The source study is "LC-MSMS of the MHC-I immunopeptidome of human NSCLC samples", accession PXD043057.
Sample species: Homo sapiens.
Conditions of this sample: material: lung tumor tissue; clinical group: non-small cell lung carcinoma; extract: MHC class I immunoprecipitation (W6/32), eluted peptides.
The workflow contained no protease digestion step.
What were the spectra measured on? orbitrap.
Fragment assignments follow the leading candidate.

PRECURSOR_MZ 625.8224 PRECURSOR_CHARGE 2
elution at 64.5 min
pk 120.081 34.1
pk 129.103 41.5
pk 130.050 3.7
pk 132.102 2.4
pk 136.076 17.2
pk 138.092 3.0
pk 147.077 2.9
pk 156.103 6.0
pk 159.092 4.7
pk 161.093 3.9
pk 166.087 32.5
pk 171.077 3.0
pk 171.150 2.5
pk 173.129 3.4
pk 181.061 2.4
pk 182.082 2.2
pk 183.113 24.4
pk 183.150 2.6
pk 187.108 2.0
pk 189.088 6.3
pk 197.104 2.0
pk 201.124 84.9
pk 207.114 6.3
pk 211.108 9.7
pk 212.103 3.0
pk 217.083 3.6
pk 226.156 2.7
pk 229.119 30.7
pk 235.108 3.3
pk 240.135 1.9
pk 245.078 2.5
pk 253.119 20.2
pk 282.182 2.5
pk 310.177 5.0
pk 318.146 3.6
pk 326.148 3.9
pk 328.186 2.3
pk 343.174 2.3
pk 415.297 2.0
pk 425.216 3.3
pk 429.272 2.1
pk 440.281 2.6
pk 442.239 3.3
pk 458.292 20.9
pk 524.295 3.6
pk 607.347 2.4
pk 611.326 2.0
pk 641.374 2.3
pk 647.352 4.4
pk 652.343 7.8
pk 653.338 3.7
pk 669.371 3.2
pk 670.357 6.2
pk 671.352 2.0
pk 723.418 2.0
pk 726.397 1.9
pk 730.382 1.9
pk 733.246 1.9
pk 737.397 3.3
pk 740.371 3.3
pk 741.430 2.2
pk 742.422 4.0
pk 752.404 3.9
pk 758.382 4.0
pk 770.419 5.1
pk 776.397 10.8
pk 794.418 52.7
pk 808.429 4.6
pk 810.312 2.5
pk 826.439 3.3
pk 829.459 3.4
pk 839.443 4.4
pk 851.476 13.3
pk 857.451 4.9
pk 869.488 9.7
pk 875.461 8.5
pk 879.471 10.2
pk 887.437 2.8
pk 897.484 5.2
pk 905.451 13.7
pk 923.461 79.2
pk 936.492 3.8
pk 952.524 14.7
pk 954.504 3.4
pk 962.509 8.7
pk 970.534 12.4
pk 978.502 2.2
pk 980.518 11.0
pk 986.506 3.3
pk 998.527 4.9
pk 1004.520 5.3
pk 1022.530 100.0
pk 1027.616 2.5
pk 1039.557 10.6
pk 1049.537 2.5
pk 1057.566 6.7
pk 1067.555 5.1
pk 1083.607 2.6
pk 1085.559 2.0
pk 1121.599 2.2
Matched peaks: 166.09 is y1 +F | 253.12 is y2 +S | 737.40 is y7 | 794.42 is y8 +G | 923.46 is y9 +E | 1022.53 is y10 +V | 1121.60 is y11 +V | 229.12 is b2 +EV | 328.19 is b3 +V | 670.36 is b6 +EGR | 826.44 is b8 +VG | 897.48 is b9 +A | 998.53 is b10 +T | 1085.56 is b11 +S | 235.11 is y2-18 | 905.45 is y9-18 | 1004.52 is y10-18 | 211.11 is b2-18 | 310.18 is b3-18 | 652.34 is b6-18 | 808.43 is b8-18 | 879.47 is b9-18 | 980.52 is b10-18 | 1067.56 is b11-18 | 201.12 is a2 | 869.49 is a9 | 970.53 is a10 | 1057.57 is a11 | 161.09 is TS-28 internal | 171.08 is TS-18 internal | 189.09 is TS internal | 343.17 is EGR internal | 442.24 is VEGR internal | 120.08 is Imm-F
Best match: EVVEGRVGATSF, probability 0.99
Theoretical neutral mass: 1249.6303 Da
Precursor error: -0.0 ppm
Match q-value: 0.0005
Protein: Complement C1s subcomponent (C1S, P09871)
Location: 326-337
Taxon: Homo sapiens
Stretches of unproven order: V7-G8